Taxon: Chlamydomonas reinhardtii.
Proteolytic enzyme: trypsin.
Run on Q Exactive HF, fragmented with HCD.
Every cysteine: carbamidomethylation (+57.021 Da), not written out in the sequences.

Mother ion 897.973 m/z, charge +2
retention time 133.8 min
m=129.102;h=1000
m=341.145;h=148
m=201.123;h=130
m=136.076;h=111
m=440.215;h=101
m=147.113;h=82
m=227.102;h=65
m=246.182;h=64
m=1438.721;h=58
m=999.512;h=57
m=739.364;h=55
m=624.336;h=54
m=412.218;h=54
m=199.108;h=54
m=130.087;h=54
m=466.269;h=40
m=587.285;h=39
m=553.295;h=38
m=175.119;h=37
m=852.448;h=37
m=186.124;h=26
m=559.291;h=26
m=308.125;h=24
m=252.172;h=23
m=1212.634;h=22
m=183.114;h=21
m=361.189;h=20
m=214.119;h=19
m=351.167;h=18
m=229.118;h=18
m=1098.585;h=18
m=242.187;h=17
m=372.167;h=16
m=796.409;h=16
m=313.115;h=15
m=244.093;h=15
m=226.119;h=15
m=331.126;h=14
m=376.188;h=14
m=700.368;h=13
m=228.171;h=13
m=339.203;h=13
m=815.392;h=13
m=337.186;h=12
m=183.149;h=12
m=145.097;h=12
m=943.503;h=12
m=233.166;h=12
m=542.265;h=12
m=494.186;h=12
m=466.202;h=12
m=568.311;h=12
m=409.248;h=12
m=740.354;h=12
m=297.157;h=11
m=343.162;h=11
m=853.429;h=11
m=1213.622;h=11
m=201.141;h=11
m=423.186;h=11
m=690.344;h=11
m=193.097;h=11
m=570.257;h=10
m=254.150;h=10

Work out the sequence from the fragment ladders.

The 2+ precursor ion, m/z 897.973, has neutral mass 1793.931 Da.

y ions, from the C-terminus, starting at water plus a proton (19.018):
y1 147.113: +128.095 = K
y2 246.182: +99.069 = V
y3 409.248: +163.066 = Y
y4 466.269: +57.021 = G
y5 553.295: +87.026 = S
y6 624.336: +71.041 = A
y7 739.364: +115.028 = D
y8 852.448: +113.084 = L/I
y9 999.512: +147.064 = F
y10 1098.585: +99.073 = V
y11 1212.634: +114.049 = N
y13 1438.721: +226.087 = a gap consistent with E + P
Remaining mass between the last y ion and MH+: 356.22 = residues not identified by this step

b series | from N-terminus | start H+ (1.007):
b2 229.118: +228.111 = a gap consistent with D + L/I, or E + V, or M + P
b ion 943.503: +714.385 = residues not identified by this step

Across the two ladders, b 229.118 to the complement of y 1438.721: 128.11 = K

So far the sequence reads <228.111>K<226.087>NVFLDASGYVK, with masses in place of the unread parts. Leu and Ile weigh the same, so both are written L.

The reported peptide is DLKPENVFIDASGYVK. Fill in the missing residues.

The gap of 228.111 is DL, calculated 228.111.
The gap of 226.087 is PE, calculated 226.095.
Its calculated mass is 1793.920 Da, and the precursor gives 1793.931.

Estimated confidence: 99%
Matched peaks: 129.102 y1-H2O, 130.087 y1-NH3, 136.076 immonium Y, 147.113 y1, 201.123 a2, 228.171 y2-H2O, 229.118 b2, 246.182 y2, 308.125 internal SGY, 331.126 internal DASG, 339.203 b3-H2O, 341.145 internal PEN, 343.162 internal ENV, 361.189 internal NVF, 376.188 internal FID, 409.248 y3, 440.215 internal PENV, 466.269 y4, 553.295 y5, 587.285 internal PENVF, 624.336 y6, 700.368 internal PENVFI, 739.364 y7, 852.448 y8, 943.503 b8, 999.512 y9, 1098.585 y10, 1212.634 y11, 1438.721 y13